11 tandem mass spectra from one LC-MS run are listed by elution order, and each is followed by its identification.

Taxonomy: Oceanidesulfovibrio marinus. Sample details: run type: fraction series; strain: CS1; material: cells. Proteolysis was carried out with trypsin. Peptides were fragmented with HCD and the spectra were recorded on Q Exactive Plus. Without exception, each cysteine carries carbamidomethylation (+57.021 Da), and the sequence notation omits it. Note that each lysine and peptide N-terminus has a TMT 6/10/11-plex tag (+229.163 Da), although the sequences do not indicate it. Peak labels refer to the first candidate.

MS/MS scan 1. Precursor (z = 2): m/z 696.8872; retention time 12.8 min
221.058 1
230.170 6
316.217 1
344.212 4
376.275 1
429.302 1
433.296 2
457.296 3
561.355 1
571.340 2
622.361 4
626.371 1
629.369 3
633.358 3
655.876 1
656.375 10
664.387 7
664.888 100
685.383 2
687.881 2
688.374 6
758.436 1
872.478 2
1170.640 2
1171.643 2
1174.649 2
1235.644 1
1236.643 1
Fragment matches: 376.28 -> y(1) +K, 433.30 -> y(2) +G, 561.36 -> y(3) +Q, 344.21 -> b(1) +N, 457.30 -> b(2) +L, 571.34 -> b(3) +N, 685.38 -> b(4) +N, 758.44 -> y(5)-CH4SO, 872.48 -> y(6)-CH4SO, 316.22 -> a(1), 429.30 -> a(2), 664.89 -> parent-CH4SO++, 687.88 -> parent-H2O++, 688.37 -> parent-NH3++, 230.17 -> whole tag
Top hit: NLNNM(+15.99)QGK, 0.90
Bonds covered: 7 of 7
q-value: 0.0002
Neutral mass: 1391.760 Da
Order taken from the database: none

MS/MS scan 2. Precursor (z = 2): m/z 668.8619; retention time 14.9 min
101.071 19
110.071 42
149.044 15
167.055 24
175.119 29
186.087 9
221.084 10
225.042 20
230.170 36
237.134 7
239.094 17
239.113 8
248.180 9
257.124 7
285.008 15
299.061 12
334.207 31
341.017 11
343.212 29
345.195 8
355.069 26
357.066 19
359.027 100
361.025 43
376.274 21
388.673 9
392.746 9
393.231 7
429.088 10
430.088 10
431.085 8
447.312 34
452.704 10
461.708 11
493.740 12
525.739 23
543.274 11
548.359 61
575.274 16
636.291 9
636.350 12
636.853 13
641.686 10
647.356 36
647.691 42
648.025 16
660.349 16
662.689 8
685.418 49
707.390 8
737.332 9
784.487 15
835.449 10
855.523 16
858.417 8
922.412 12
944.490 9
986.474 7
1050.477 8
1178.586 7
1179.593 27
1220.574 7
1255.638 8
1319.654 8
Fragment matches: 175.12 -> y(1) +R, 944.49 -> y(8), 393.23 -> b(1) +Y, 707.39 -> b(4) +NSL, 835.45 -> b(5) +Q, 660.35 -> parent-NH3++, 101.07 -> imm(Q), 230.17 -> whole tag
Top hit: YNSLQQQAR, 0.90
Bonds covered: 4 of 8
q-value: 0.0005
Neutral mass: 1335.709 Da
Order taken from the database: N2-L4, Q6-A8

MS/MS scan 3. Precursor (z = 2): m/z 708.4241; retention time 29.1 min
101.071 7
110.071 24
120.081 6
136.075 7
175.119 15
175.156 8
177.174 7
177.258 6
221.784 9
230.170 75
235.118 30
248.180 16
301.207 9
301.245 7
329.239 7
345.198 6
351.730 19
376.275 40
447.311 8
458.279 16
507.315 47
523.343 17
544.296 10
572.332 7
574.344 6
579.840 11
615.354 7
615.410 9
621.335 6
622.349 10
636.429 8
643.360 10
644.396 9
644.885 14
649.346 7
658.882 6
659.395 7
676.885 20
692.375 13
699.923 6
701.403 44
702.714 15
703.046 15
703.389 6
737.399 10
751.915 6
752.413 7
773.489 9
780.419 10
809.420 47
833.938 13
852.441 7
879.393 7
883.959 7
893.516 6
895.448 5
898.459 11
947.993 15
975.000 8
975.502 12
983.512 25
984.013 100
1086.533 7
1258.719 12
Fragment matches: 376.28 -> y(1) +K, 523.34 -> y(2) +F, 636.43 -> y(3) +I, 773.49 -> y(4) +H, 301.21 -> b(1) +A, 544.30 -> b(3) +NE, 643.36 -> b(4) +V, 780.42 -> b(5) +H, 110.07 -> imm(H), 120.08 -> imm(F), 230.17 -> whole tag
Top hit: ANEVHIFK, 0.99
Bonds covered: 6 of 7
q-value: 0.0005
Neutral mass: 1414.834 Da
Order taken from the database: N2-E3

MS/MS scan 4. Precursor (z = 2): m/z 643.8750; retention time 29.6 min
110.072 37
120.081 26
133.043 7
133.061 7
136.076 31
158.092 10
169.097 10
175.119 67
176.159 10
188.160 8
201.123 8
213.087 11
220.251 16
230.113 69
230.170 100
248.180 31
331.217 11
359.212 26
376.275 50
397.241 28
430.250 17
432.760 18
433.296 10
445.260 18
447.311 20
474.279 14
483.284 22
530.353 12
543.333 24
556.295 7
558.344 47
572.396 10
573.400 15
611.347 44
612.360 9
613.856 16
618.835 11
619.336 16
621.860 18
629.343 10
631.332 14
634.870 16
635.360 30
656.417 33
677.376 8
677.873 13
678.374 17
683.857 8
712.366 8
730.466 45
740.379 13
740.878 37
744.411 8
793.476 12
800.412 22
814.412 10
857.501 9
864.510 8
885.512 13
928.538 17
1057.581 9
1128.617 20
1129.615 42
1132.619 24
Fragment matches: 175.12 -> y(1) +R, 631.33 -> y(5), 744.41 -> y(6) +L, 857.50 -> y(7) +L, 928.54 -> y(8) +A, 359.21 -> b(1) +E, 430.25 -> b(2) +A, 543.33 -> b(3) +L, 656.42 -> b(4) +L, 793.48 -> b(5) +H, 397.24 -> b(5)++, 864.51 -> b(6) +A, 432.76 -> b(6)++, 483.28 -> b(7)++ +T, 158.09 -> y(1)-NH3, 474.28 -> b(7)-H2O++, 331.22 -> a(1), 634.87 -> parent-H2O++, 635.36 -> parent-NH3++, 110.07 -> imm(H), 120.08 -> imm(F), 230.17 -> whole tag
Top hit: EALLHATFR, 0.99
Bonds covered: 8 of 8
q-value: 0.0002
Neutral mass: 1285.735 Da
Order taken from the database: none

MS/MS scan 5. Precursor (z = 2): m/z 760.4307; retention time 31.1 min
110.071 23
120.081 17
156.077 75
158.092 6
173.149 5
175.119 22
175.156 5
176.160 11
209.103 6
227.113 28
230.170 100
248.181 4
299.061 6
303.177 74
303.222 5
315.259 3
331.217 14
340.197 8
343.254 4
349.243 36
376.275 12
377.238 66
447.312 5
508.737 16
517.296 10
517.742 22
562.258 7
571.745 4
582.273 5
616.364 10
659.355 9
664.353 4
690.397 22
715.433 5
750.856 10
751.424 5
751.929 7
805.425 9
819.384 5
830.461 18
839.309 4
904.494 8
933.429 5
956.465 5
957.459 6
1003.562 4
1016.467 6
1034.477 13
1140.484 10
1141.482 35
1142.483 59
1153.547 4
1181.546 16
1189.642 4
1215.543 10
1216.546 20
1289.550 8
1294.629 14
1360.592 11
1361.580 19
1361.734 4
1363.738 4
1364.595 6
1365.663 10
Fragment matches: 376.28 -> y(1) +K, 690.40 -> y(4) +GQE, 805.43 -> y(5) +D, 904.49 -> y(6) +V, 1003.56 -> y(7) +V, 1189.64 -> y(8) +W, 331.22 -> b(1) +T, 517.30 -> b(2) +W, 616.36 -> b(3) +V, 715.43 -> b(4) +V, 830.46 -> b(5) +D, 303.22 -> a(1), 751.42 -> parent-H2O++, 230.17 -> whole tag, 751.93 -> parent-H2O++ isotope
Top hit: TWVVDGQEK, 0.90
Bonds covered: 6 of 8
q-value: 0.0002
Neutral mass: 1518.847 Da
Order taken from the database: G6-E8

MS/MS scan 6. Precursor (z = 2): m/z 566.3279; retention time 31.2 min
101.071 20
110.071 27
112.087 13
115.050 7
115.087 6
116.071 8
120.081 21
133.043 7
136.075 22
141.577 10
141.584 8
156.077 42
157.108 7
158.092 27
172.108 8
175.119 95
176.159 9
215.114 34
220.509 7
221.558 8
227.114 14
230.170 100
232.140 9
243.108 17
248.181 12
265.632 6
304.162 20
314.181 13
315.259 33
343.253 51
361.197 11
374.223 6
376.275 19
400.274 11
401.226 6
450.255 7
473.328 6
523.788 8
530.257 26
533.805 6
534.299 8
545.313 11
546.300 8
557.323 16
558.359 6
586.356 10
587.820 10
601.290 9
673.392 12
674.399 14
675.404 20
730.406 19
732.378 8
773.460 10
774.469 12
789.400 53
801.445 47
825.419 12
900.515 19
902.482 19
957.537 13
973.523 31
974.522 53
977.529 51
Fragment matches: 175.12 -> y(1) +R, 232.14 -> y(2) +G, 546.30 -> y(6), 732.38 -> y(7) +W, 789.40 -> y(8) +G, 343.25 -> b(1) +L, 400.27 -> b(2) +G, 586.36 -> b(3) +W, 673.39 -> b(4) +S, 730.41 -> b(5) +G, 801.45 -> b(6) +A, 900.52 -> b(7) +V, 957.54 -> b(8) +G, 157.11 -> y(1)-H2O, 158.09 -> y(1)-NH3, 215.11 -> y(2)-NH3, 314.18 -> y(3)-NH3, 315.26 -> a(1), 558.36 -> a(3), 557.32 -> parent-H2O++, 112.09 -> imm(R-NH3), 230.17 -> whole tag
Top hit: LGWSGAVGR, 0.99
Bonds covered: 8 of 8
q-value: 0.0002
Neutral mass: 1130.641 Da
Order taken from the database: none

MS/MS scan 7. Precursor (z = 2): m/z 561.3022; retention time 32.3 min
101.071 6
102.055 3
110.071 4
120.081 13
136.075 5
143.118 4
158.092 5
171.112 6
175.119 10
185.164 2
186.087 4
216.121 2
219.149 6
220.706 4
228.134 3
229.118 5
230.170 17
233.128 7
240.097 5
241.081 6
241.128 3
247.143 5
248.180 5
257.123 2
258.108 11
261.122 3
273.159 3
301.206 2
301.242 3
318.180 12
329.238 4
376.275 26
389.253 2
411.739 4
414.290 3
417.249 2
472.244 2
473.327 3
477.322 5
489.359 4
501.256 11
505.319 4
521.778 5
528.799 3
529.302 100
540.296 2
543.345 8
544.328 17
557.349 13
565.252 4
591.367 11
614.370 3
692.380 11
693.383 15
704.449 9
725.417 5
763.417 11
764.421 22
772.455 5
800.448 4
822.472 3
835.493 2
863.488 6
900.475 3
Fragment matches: 175.12 -> y(1) +R, 565.25 -> y(4) +GWM(+15.99), 329.24 -> b(1) +V, 557.35 -> b(3) +LD, 614.37 -> b(4) +G, 800.45 -> b(5) +W, 158.09 -> y(1)-NH3, 501.26 -> y(4)-CH4SO, 301.24 -> a(1), 772.46 -> a(5), 529.30 -> parent-CH4SO++, 230.17 -> whole tag
Top hit: VLDGWM(+15.99)R, 0.90
Bonds covered: 5 of 6
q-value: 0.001
Neutral mass: 1120.590 Da
Order taken from the database: L2-D3

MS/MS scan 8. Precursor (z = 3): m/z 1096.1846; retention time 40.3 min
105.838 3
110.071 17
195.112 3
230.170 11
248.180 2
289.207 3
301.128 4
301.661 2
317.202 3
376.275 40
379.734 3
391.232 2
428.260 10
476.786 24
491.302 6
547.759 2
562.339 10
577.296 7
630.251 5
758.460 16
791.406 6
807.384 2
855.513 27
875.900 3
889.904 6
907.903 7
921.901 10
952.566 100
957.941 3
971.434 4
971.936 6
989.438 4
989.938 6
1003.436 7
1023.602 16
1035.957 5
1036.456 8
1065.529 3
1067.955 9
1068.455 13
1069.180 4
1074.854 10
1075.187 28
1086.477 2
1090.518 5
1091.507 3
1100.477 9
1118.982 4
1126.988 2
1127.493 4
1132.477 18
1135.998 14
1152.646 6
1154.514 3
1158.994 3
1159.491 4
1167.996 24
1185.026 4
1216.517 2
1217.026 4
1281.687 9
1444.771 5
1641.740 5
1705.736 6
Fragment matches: 376.28 -> y(1) +K, 491.30 -> y(2) +D, 562.34 -> y(3) +A, 758.46 -> y(5) +PV, 379.73 -> y(5)++, 855.51 -> y(6) +P, 428.26 -> y(6)++, 952.57 -> y(7) +P, 476.79 -> y(7)++, 1023.60 -> y(8) +A, 1152.65 -> y(9) +E, 1281.69 -> y(10) +E, 791.41 -> y(12)++ +HY, 317.20 -> b(1) +S, 807.38 -> b(6), 1705.74 -> b(14), 921.90 -> b(15)++ +H, 1003.44 -> b(16)++ +Y, 1067.96 -> b(17)++ +E, 1132.48 -> b(18)++ +E, 1168.00 -> b(19)++ +A, 1216.52 -> b(20)++ +P, 1641.74 -> b(14)-CH4SO, 1158.99 -> b(19)-H2O++, 1159.49 -> b(19)-NH3++, 289.21 -> a(1), 1074.85 -> parent-CH4SO+++, 1090.52 -> parent-NH3+++, 195.11 -> int(PP), 301.13 -> int(HY), 391.23 -> int(PPPV), 577.30 -> int(PPPVAD), 110.07 -> imm(H), 230.17 -> whole tag, 1068.46 -> b(17)++ isotope, 1075.19 -> parent-CH4SO+++ isotope, 1217.03 -> b(20)++ isotope
Top hit: SM(+15.99)TGGQGTFAMEFDHYEEAPPPVADK, 0.95
Bonds covered: 13 of 25
Neutral mass: 3285.532 Da
Order taken from the database: M2-Q6, G7-D14, P22-V23

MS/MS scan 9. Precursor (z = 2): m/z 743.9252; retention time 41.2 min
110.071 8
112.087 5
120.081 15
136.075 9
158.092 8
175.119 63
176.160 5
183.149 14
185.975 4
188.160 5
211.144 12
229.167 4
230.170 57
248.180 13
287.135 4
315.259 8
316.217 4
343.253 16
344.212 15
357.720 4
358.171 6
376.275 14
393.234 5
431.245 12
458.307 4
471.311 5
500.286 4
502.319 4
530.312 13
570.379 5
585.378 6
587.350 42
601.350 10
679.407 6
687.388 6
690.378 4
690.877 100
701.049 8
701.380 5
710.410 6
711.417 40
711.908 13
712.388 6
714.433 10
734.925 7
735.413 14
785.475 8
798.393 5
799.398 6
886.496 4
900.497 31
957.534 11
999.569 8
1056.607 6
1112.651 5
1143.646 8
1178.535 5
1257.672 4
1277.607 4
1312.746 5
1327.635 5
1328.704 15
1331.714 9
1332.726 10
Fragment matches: 175.12 -> y(1) +R, 587.35 -> y(5), 886.50 -> y(8) +LAD, 957.53 -> y(9) +A, 1056.61 -> y(10) +V, 1143.65 -> y(11) +S, 344.21 -> b(1) +N, 431.25 -> b(2) +S, 530.31 -> b(3) +V, 601.35 -> b(4) +A, 714.43 -> b(5) +L, 785.48 -> b(6) +A, 900.50 -> b(7) +D, 999.57 -> b(8) +V, 1112.65 -> b(9) +L, 158.09 -> y(1)-NH3, 287.14 -> y(2)-NH3, 358.17 -> y(3)-NH3, 316.22 -> a(1), 502.32 -> a(3), 734.93 -> parent-H2O++, 735.41 -> parent-NH3++, 112.09 -> imm(R-NH3), 230.17 -> whole tag
Top hit: NSVALADVLAER, 0.99
Bonds covered: 10 of 11
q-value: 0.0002
Neutral mass: 1485.836 Da
Order taken from the database: A10-E11

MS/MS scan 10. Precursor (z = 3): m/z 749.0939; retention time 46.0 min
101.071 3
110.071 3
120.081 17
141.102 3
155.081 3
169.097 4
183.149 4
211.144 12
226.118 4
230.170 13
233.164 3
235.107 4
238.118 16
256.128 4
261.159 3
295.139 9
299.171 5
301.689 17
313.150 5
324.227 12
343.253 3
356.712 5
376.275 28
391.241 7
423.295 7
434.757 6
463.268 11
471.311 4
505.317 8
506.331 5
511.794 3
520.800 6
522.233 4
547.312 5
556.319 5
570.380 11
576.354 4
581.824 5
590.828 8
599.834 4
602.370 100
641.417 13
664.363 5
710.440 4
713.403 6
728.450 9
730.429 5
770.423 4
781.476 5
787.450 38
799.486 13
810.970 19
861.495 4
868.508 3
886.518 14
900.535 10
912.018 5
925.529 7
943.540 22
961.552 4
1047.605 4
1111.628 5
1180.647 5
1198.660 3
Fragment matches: 376.28 -> y(1) +K, 505.32 -> y(2) +E, 602.37 -> y(3) +P, 301.69 -> y(3)++, 730.43 -> y(4) +Q, 787.45 -> y(5) +G, 900.54 -> y(6) +L, 1047.61 -> y(7) +F, 343.25 -> b(1) +I, 471.31 -> b(3) +GA, 570.38 -> b(4) +V, 641.42 -> b(5) +A, 728.45 -> b(6) +S, 799.49 -> b(7) +A, 886.52 -> b(8) +S, 943.54 -> b(9) +G, 1111.63 -> b(11) +PA, 1198.66 -> b(12) +S, 713.40 -> y(4)-NH3, 356.71 -> y(4)-H2O++, 770.42 -> y(5)-NH3, 710.44 -> b(6)-H2O, 781.48 -> b(7)-H2O, 868.51 -> b(8)-H2O, 925.53 -> b(9)-H2O, 1180.65 -> b(12)-H2O, 141.10 -> int(PA-CO), 155.08 -> int(GP), 169.10 -> int(PA), 226.12 -> int(QP), 233.16 -> int(FL-CO), 235.11 -> int(SF), 238.12 -> int(PAS-H2O), 256.13 -> int(PAS), 261.16 -> int(FL), 299.17 -> int(LGQ), 313.15 -> int(ASGP), 101.07 -> imm(Q), 120.08 -> imm(F), 230.17 -> whole tag
Top hit: IGAVASASGPASFLGQPEK, 0.99
Bonds covered: 16 of 18
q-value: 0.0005
Neutral mass: 2244.260 Da
Order taken from the database: G2-A3, P10-A11

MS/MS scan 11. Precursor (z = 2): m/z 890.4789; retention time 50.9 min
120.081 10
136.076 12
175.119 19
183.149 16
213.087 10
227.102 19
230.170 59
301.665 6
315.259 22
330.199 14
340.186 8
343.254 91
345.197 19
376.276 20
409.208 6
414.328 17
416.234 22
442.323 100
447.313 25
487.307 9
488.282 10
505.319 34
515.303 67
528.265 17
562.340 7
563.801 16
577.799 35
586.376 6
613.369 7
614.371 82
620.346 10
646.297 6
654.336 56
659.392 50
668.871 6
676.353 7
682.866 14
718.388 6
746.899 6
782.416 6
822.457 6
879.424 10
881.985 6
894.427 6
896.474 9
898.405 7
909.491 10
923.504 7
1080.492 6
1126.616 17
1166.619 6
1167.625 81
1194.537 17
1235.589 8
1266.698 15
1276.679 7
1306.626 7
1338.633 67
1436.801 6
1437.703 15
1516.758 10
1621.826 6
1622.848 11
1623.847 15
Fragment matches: 175.12 -> y(1) +R, 654.34 -> y(5), 898.41 -> y(7) +ED, 1338.63 -> y(11), 1437.70 -> y(12) +V, 343.25 -> b(1) +L, 442.32 -> b(2) +V, 1126.62 -> b(8), 315.26 -> a(1), 414.33 -> a(2), 120.08 -> imm(F), 230.17 -> whole tag
Top hit: LVPTLEEDGFQFR, 0.90
Bonds covered: 5 of 12
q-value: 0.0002
Neutral mass: 1778.943 Da
Order taken from the database: P3-E6, E7-D8, G9-F12
Another precursor seems to contribute: DAVVPFGFVDEK, charge 2, m/z 891.00; its peaks: 376.28 -> y(1), 416.23 -> b(2), 505.32 -> y(2), 515.30 -> b(3), 614.37 -> b(4), 620.35 -> y(3), 923.50 -> y(6), 1167.63 -> y(8), 1266.70 -> y(9), 1276.68 -> b(10), 1436.80 -> y(11)